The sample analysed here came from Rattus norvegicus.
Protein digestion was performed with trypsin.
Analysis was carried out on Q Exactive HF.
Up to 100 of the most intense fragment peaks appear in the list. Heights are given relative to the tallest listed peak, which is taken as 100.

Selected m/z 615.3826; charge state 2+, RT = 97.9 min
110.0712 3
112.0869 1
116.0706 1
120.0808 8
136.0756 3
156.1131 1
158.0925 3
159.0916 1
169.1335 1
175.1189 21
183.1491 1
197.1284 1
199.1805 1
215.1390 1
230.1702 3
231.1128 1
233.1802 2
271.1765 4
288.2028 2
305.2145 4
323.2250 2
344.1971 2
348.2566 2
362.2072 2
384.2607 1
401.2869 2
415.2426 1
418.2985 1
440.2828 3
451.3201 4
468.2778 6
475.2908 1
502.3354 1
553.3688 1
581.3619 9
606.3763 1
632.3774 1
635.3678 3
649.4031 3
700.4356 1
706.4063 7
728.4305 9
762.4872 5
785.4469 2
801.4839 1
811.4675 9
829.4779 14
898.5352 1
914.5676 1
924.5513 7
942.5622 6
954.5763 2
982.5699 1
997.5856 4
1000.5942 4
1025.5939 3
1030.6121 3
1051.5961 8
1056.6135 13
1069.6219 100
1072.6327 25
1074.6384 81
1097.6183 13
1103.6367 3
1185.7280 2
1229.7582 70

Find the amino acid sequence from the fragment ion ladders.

The precursor ion at m/z 615.3826 carries charge 2+, so its neutral mass is 1228.751 Da.

With water plus a proton (19.018) as the starting point, the y ladder from the C-terminus reads:
y1 175.1189: +156.1011 = R
y2 288.2028: +113.0839 = L/I
y3 401.2869: +113.0841 = L/I
y4 502.3354: +101.0485 = T
y5 649.4031: +147.0677 = F
y6 762.4872: +113.0841 = L/I
From the final y ion to the whole peptide (MH+): 467.27 = Y with the terminal +304.21

b ions, from the N-terminus, starting at a proton (1.007):
b1 468.2778: +467.2705 = Y with the terminal +304.21
b2 581.3619: +113.0841 = L/I
b3 728.4305: +147.0686 = F
b4 829.4779: +101.0474 = T
b5 942.5622: +113.0843 = L/I
Final b -> MH+ less water: 269.19 = a gap, perhaps L/I + R

The match is [TMTpro]-YLFTLIR (calculated mass 1228.750 Da). Telling L from I takes more than these masses.

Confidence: secure, 99%
Fragment annotation:
- 175.1189: y1
- 288.2028: y2
- 401.2869: y3
- 502.3354: y4
- 649.4031: y5
- 762.4872: y6
- 468.2778: b1
- 581.3619: b2
- 728.4305: b3
- 829.4779: b4
- 942.5622: b5
- 158.0925: y1-17
- 271.1765: y2-17
- 384.2607: y3-17
- 632.3774: y5-17
- 811.4675: b4-18
- 924.5513: b5-18
- 440.2828: a1
- 553.3688: a2
- 700.4356: a3
- 801.4839: a4
- 914.5676: a5
- 606.3763: p-18^2
- 1229.7582: p
- 344.1971: internal-LFT-18
- 362.2072: internal-LFT
- 475.2908: internal-LFTL
- 112.0869: immonium R-17
- 120.0808: immonium F
- 136.0756: immonium Y
- 305.2145: whole tag